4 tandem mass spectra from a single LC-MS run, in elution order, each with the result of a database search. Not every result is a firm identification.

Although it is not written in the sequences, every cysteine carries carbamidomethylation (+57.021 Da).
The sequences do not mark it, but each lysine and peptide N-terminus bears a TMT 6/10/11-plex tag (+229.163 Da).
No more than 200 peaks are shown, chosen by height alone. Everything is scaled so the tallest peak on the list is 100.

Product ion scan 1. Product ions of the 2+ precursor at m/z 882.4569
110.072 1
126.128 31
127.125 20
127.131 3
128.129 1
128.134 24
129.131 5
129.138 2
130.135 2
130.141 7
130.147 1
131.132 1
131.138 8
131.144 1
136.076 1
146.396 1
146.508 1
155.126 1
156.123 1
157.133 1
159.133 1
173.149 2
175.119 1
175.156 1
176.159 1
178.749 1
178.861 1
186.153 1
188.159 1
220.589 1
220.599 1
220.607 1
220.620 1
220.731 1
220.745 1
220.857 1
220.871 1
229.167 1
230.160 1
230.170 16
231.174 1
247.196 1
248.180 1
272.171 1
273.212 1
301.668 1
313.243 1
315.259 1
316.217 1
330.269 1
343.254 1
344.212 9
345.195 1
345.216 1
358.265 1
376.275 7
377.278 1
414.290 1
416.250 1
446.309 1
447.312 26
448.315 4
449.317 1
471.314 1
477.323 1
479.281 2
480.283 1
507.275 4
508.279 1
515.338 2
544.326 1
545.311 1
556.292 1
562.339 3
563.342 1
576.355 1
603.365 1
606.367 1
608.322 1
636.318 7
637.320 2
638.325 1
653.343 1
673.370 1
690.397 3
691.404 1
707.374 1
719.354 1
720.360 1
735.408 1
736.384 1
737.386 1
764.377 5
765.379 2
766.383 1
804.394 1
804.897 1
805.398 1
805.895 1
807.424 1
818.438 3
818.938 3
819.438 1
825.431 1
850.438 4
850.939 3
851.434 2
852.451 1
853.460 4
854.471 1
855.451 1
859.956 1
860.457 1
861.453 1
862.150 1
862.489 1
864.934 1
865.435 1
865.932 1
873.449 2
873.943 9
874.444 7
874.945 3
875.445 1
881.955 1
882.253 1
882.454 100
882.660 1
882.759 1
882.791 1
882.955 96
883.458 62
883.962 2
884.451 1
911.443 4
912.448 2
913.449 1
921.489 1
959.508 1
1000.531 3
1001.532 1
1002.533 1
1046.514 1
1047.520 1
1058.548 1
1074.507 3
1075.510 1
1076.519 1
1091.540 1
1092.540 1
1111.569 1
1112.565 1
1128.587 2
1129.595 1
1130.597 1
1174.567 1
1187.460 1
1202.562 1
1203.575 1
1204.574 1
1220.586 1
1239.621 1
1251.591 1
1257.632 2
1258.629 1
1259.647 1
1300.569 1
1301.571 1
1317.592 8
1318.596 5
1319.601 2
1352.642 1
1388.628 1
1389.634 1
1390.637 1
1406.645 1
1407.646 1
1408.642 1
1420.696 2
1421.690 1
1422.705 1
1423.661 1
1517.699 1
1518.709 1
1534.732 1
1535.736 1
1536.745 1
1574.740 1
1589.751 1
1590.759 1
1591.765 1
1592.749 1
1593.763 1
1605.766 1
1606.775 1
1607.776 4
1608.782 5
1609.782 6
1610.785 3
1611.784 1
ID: NYEQFYQN[Deamidated]AK (prob. 0.99)
Chemical formula: C75[13C]8H120N16[15N]2O24 | Cleavages seen: 9 of 9 | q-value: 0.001 | Source protein: CoB--CoM heterodisulfide reductase iron-sulfur subunit A family protein (DQK91_16370, A0A6P1ZHA7)
Peak annotations: precursor++ 882.454, reporter 126.128, y2+ 447.312, reporter 128.134, reporter 127.125, tag ion 230.170, b1+ 344.212, precursor-NH3++ 873.943, b8+ 1317.592, reporter 131.138, precursor-NH3++ isotope 874.444, reporter 130.141, y1+ 376.275, b3+ 636.318, reporter 129.131, b4+ 764.377, b8+ isotope 1318.596, y2+ isotope 448.315, b2+ 507.275, b5+ 911.443, y5+ 853.460, y4+ 690.397, y3+ 562.339, y6+ 1000.531, precursor-NH3++ 2nd isotope 874.945, b6+ 1074.507, reporter 127.131, y7+ 1128.587, reporter 130.135, precursor-H2O++ 873.449, a2+ 479.281, b4+ isotope 765.379, b5+ isotope 912.448, y8+ 1257.632, b3+ isotope 637.320, b8+ 2nd isotope 1319.601, y9+ 1420.696, reporter 129.138, a1+ 316.217, b6+ isotope 1075.510, y6+ isotope 1001.532, reporter 128.129, y9+ isotope 1421.690, a4+ 736.384, b7+ 1202.562, y7+ isotope 1129.595, a3+ 608.322, y1+ isotope 377.278, b9+ 1388.628, y8+ isotope 1258.629, tag ion isotope 231.174, y4+ isotope 691.404, b2+ isotope 508.279, b1+ isotope 345.216, b7+ isotope 1203.575, y3+ isotope 563.342, b9+ isotope 1389.634, b8-NH3+ 1300.569, y7-NH3+ 1111.569, immonium Y 136.076, y4-NH3+ 673.370, y2+ 2nd isotope 449.317, a7+ 1174.567, y7-NH3+ isotope 1112.565, b9+ 2nd isotope 1390.637, b8-NH3+ isotope 1301.571, a6+ 1046.514, y9+ 2nd isotope 1422.705, b5+ 2nd isotope 913.449, a2+ isotope 480.283, b7+ 2nd isotope 1204.574, y8-H2O+ 1239.621, a6+ isotope 1047.520, b4+ 2nd isotope 766.383, y7+ 2nd isotope 1130.597, y6+ 2nd isotope 1002.533, a4+ isotope 737.386, reporter 130.147, precursor-NH3++ 3rd isotope 875.445, reporter 131.144, y3-NH3+ 545.311, y3-H2O+ 544.326, b3+ 2nd isotope 638.325, reporter 131.132, y1-H2O+ 358.265, b6+ 2nd isotope 1076.519

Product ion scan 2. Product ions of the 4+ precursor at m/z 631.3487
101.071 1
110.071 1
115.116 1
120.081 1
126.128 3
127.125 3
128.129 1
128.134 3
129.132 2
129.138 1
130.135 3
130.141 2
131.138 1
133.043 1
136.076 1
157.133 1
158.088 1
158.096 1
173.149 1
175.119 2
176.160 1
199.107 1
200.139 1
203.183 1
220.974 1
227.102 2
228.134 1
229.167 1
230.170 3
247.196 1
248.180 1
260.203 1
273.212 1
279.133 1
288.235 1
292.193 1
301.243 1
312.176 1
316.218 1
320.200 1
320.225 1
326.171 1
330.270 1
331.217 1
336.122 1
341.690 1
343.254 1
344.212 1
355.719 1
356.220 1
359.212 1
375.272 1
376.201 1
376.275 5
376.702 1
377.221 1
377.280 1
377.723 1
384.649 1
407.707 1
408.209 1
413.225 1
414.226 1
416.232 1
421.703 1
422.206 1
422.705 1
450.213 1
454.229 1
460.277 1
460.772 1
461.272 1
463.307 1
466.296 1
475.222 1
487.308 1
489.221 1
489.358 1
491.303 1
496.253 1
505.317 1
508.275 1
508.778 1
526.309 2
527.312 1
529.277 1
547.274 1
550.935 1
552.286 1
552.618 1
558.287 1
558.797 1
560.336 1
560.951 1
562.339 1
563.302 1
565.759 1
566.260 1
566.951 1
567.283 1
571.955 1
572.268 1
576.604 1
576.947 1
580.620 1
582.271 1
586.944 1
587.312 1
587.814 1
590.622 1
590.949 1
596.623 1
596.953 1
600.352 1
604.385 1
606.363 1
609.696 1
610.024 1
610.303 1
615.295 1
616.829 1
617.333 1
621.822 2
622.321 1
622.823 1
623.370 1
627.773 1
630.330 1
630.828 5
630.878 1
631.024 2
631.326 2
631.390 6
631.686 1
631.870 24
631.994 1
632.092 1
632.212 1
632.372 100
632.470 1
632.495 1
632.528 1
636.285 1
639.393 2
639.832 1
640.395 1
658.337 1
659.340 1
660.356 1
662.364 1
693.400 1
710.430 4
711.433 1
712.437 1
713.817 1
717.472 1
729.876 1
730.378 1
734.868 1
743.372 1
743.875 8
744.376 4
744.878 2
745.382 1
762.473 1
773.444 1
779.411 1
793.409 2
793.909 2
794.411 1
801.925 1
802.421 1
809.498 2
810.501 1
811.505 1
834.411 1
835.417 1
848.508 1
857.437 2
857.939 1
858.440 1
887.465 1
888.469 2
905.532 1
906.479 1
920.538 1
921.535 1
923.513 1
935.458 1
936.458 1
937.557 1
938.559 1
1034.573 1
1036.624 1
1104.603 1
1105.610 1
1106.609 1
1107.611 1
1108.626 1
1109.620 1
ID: T[Dehydrated]KDDDTGSPEVQVALLTHR (prob. 0.25) / TKDDD[Dehydrated]TGSPEVQVALLTHR (prob. 0.20) / TKD[Dehydrated]DDTGSPEVQVALLTHR (prob. 0.20) / TKDD[Dehydrated]DTGSPEVQVALLTHR (prob. 0.20) / other (prob. 0.15)
Source protein: Small ribosomal subunit protein uS15 (rpsO, A0A6P1ZGZ9)
Peak annotations under the best match: b10++ 743.875, b10++ isotope 744.376, y6+ 710.430, tag ion 230.170, reporter 128.134, reporter 130.135, reporter 126.128, reporter 127.125, reporter 129.132, b11++ 793.409, y5+ 639.393, y7+ 809.498, b8-H2O++ 621.822, reporter 130.141, b10++ 2nd isotope 744.878, y4+ 526.309, y1+ 175.119, b11++ isotope 793.909, b12++ 857.437, y3+ 413.225, reporter 131.138, b12++ isotope 857.939, y6+ isotope 711.433, immonium Q 101.071, b8-H2O++ isotope 622.321, y8+ 937.557, b5++ 508.275, b7++ 587.312, y7+ isotope 810.501, b11++ 2nd isotope 794.411, b12++ 2nd isotope 858.440, y5+ isotope 640.395, y8+ isotope 938.559, immonium H 110.071, y8-NH3+ 920.538, y2+ 312.176, internal-PEV 326.171, b10++ 3rd isotope 745.382, y4+ isotope 527.312, b7++ isotope 587.814, y6++ 355.719, b5++ isotope 508.778, internal-PEVQ 454.229, y8-NH3++ 460.772, y3+ isotope 414.226, b6++ 558.797, reporter 129.138, b10-H2O++ 734.868, y6+ 2nd isotope 712.437, y9+ 1036.624, y8-H2O++ 460.277, reporter 128.129, y6-NH3+ 693.400, y5++ 320.200, y8-NH3+ isotope 921.535, y7+ 2nd isotope 811.505, b8-H2O++ 2nd isotope 622.823, y8-NH3++ isotope 461.272, y6++ isotope 356.220

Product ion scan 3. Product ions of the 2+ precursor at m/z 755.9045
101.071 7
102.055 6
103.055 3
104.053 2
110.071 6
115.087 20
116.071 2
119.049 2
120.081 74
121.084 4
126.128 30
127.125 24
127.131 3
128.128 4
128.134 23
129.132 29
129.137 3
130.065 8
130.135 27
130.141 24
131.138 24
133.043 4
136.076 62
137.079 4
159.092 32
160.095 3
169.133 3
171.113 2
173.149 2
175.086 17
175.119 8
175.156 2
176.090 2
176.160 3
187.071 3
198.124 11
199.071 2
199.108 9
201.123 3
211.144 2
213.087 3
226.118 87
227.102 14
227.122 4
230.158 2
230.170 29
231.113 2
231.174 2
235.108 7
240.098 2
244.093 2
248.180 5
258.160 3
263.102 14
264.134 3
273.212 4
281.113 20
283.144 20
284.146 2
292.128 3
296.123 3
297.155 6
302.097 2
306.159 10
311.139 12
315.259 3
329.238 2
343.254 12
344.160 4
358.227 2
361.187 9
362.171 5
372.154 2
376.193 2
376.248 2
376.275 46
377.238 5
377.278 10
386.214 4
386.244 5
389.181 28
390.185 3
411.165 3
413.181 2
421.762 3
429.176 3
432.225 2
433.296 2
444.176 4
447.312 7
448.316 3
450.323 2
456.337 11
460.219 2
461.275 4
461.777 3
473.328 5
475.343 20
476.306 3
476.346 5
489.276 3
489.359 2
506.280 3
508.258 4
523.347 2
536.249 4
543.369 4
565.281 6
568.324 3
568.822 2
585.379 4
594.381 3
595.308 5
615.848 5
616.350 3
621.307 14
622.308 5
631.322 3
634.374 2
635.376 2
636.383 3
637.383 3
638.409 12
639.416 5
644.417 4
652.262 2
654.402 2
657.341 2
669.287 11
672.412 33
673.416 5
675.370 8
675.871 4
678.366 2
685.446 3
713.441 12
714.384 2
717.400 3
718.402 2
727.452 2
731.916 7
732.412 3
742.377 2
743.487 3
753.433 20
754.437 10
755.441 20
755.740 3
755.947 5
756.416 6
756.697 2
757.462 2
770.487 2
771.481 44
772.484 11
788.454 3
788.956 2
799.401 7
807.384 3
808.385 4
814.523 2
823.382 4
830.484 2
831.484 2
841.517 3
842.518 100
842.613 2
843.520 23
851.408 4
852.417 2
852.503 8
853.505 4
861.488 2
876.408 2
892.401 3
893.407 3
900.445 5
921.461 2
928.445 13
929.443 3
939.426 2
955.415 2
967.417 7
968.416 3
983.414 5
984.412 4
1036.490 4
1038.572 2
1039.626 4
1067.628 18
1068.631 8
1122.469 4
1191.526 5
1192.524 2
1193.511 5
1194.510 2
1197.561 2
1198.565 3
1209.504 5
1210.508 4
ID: LISEVAPQYFD (prob. 0.99)
Chemical formula: C68[13C]4H108N13[15N]O21 | Cleavages seen: 8 of 10 | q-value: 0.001 | Source protein: Tripartite tricarboxylate transporter substrate binding protein (DQK91_02585, A0A6P1ZQS4)
Peak annotations: b6+ 842.518, immonium F 120.081, immonium Y 136.076, b5+ 771.481, b4+ 672.412, reporter 126.128, reporter 129.132, tag ion 230.170, internal-PQY 389.181, reporter 130.135, reporter 131.138, reporter 130.141, reporter 127.125, reporter 128.134, b6+ isotope 843.520, y2+ 281.113, b8+ 1067.628, y2-H2O+ 263.102, b1+ 343.254, y5+ 669.287, b2+ 456.337, b5+ isotope 772.484, b8+ isotope 1068.631, immonium Q 101.071, internal-APQ 297.155, immonium E 102.055, b4+ isotope 673.416, internal-PQYF 536.249, y3+ 444.176, b3+ 543.369, immonium F isotope 121.084, a4+ 644.417, a8+ 1039.626, reporter 128.128, immonium Y isotope 137.079, a5+ 743.487, internal-PQY isotope 390.185, a1+ 315.259, reporter 129.137, reporter 127.131, a6+ 814.523, b4-H2O+ 654.402, tag ion isotope 231.174, internal-APQY 460.219, y5-NH3+ 652.262

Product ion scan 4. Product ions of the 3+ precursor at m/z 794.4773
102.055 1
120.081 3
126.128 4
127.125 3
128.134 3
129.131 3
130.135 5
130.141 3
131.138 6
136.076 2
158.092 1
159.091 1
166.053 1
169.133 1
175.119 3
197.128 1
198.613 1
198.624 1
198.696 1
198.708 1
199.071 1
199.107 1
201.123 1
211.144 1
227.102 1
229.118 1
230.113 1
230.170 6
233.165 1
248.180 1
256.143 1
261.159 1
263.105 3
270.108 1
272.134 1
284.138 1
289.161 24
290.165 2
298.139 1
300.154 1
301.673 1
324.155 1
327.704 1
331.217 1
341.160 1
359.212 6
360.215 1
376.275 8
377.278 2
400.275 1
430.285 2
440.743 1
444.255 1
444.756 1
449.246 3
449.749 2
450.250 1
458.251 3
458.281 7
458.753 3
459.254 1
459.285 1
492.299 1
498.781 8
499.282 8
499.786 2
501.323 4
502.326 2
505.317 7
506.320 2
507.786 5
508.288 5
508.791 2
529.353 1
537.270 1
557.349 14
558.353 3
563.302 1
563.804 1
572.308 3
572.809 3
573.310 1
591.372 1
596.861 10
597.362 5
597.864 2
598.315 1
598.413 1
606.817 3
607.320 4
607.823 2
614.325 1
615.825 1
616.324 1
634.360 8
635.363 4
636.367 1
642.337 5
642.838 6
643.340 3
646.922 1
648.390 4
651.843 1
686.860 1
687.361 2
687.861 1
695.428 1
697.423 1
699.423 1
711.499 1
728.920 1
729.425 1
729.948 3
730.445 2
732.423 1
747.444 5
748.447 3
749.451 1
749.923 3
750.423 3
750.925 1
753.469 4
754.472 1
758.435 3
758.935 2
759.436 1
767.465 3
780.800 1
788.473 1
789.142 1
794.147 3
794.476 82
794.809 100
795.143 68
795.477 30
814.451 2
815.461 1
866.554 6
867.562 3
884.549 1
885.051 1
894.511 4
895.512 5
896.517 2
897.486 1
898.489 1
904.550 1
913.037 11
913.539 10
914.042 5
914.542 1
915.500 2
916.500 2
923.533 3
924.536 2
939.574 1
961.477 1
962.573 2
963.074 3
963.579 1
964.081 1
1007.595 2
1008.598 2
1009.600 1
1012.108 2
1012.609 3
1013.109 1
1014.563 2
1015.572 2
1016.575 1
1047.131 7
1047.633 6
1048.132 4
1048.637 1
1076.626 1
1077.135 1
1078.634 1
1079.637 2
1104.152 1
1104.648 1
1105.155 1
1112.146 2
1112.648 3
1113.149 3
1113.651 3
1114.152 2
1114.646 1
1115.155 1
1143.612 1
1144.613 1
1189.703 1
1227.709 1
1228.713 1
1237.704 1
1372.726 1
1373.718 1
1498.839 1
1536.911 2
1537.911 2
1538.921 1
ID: EVVPVIPPELRPLVPLDGGR (prob. 0.99)
Chemical formula: C107[13C]4H186N27[15N]O29 | Cleavages seen: 11 of 19 | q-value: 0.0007 | Source protein: DNA-directed RNA polymerase subunit beta' (rpoC, A0A6P1ZI03)
Peak annotations: precursor+++ isotope 794.809, precursor+++ 794.476, precursor+++ 2nd isotope 795.143, precursor+++ 3rd isotope 795.477, y3+ 289.161, b3+ 557.349, y17++ 913.037, y11++ 596.861, y17++ isotope 913.539, b17++ 1047.131, b2+ 458.281, b17++ isotope 1047.633, reporter 131.138, b6+ 866.554, b1+ 359.212, tag ion 230.170, y11++ isotope 597.362, reporter 130.135, y17++ 2nd isotope 914.042, b5+ 753.469, reporter 126.128, b17++ 2nd isotope 1048.132, y14-NH3++ 749.923, b3+ isotope 558.353, reporter 129.131, reporter 128.134, y14++ 758.435, reporter 127.125, y14-NH3++ isotope 750.423, b11++ 729.948, y1+ 175.119, y18++ isotope 963.074, y9+ 923.533, reporter 130.141, b6+ isotope 867.562, y19++ isotope 1012.609, y14++ isotope 758.935, y19++ 1012.108, y3+ isotope 290.165, y18++ 962.573, y10+ 1079.637, a2+ 430.285, b11++ isotope 730.445, y11++ 2nd isotope 597.864, y9+ isotope 924.536, y19++ 2nd isotope 1013.109, y18++ 2nd isotope 963.579, b2+ isotope 459.285, a3+ 529.353, y17++ 3rd isotope 914.542, internal-PE-CO 199.107, internal-LD 229.118, b5+ isotope 754.472, internal-VP 197.128, internal-PE 227.102, y6+ 614.325, y1-NH3+ 158.092, a1+ 331.217, b9+ 1189.703, precursor-H2O+++ 788.473, y14-NH3++ 2nd isotope 750.925, y14-NH3+ 1498.839, b19++ isotope 1104.648, internal-PPE 324.155, y18++ 3rd isotope 964.081, b17++ 3rd isotope 1048.637, b1+ isotope 360.215, b19++ 1104.152, b14++ isotope 885.051, y3-NH3+ 272.134, b14++ 884.549, y14++ 2nd isotope 759.436, internal-VP-CO 169.133, immonium E 102.055, internal-IP 211.144, b19++ 2nd isotope 1105.155, internal-LD-CO 201.123

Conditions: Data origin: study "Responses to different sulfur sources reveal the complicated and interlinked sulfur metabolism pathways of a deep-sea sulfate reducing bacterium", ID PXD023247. The sample was obtained from Oceanidesulfovibrio marinus. The sample: run type: fraction series; strain: CS1; material: cells. Proteins were proteolysed with trypsin. Instrument: Q Exactive Plus; fragmentation: HCD.